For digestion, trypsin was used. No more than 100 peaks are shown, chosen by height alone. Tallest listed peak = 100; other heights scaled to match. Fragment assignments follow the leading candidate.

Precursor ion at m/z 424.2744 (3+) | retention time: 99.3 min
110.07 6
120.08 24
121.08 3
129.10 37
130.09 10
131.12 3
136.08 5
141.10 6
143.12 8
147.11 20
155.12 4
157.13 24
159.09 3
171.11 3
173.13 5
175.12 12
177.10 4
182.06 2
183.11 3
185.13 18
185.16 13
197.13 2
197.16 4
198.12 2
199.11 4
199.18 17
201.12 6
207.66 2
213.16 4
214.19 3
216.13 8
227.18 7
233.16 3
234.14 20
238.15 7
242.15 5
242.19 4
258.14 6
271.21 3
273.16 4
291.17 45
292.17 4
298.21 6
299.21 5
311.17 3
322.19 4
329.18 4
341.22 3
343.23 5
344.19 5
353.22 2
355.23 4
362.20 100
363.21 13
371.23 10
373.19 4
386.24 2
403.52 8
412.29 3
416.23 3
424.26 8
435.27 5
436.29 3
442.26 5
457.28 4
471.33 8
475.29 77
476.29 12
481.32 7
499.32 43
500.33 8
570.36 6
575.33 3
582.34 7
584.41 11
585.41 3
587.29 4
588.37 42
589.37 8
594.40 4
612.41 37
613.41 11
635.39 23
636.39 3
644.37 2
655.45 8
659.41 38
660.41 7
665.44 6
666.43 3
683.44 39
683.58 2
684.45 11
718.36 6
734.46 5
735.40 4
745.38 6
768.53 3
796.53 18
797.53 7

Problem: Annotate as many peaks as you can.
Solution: 147.11 is y1 | 234.14 is y2 | 291.17 is y3 | 362.20 is y4 | 475.29 is y5 | 238.15 is y5^2 | 588.37 is y6 | 659.41 is y7 | 242.19 is b2 | 499.32 is b5 | 612.41 is b6 | 683.44 is b7 | 796.53 is b8 | 129.10 is y1-H2O | 130.09 is y1-NH3 | 216.13 is y2-H2O | 273.16 is y3-H2O | 344.19 is y4-H2O | 457.28 is y5-H2O | 570.36 is y6-H2O | 481.32 is b5-H2O | 594.40 is b6-H2O | 665.44 is b7-H2O | 214.19 is a2 | 471.33 is a5 | 584.41 is a6 | 655.45 is a7 | 768.53 is a8 | 143.12 is IG-CO internal | 157.13 is IA-CO internal | 171.11 is IG internal | 173.13 is LS-CO internal | 183.11 is LS-H2O internal | 185.13 is IA internal | 199.18 is LI-CO internal | 201.12 is LS internal | 227.18 is LI internal | 242.15 is GIA internal | 258.14 is SIG internal | 298.21 is IAL internal | 329.18 is IAGS internal | 355.23 is IGIA internal | 371.23 is LSIG internal | 292.17 is y3 isotope | 363.21 is y4 isotope | 476.29 is y5 isotope | 500.33 is b5 isotope | 585.41 is a6 isotope | 589.37 is y6 isotope | 613.41 is b6 isotope | 660.41 is y7 isotope | 684.45 is b7 isotope | 797.53 is b8 isotope

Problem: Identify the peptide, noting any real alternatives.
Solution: KLSIGIALIAGSK, 99%

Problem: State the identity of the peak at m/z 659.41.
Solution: m/z 659.41 is identified as y7, representing the last 7 residues (ALIAGSK), charge 1+.

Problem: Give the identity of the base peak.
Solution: It is y4 at m/z 362.20: the last 4 residues (AGSK), charge 1+.

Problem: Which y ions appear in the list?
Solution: y1, y2, y3, y4, y5, y6 and y7.

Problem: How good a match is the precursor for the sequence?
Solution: Calculated m/z: 424.2746; error: -0.5 ppm.